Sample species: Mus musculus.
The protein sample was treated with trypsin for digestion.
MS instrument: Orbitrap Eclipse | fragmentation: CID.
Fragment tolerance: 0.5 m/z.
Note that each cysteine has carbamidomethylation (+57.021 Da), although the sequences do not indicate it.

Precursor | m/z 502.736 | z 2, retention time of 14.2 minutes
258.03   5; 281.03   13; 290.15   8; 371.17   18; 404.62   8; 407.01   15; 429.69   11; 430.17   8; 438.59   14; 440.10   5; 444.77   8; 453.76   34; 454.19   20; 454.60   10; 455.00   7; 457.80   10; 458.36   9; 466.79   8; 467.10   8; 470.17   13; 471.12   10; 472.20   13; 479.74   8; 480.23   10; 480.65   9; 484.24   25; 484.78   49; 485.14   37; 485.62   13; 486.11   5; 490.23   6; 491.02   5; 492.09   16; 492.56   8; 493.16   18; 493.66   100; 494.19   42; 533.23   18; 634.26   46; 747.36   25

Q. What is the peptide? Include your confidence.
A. GAELTNEDR, 99%

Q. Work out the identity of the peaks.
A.
- 258.03: b3+
- 290.15: y2+
- 371.17: b4+
- 454.19: b5-H2O+
- 472.20: b5+
- 493.66: p-H2O++
- 533.23: y4+
- 634.26: y5+
- 747.36: y6+

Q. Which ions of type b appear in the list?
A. b3, b4 and b5.

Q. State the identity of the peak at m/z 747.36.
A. The signal at m/z 747.36 is annotated y6+: the last 6 residues (LTNEDR), charge 1+.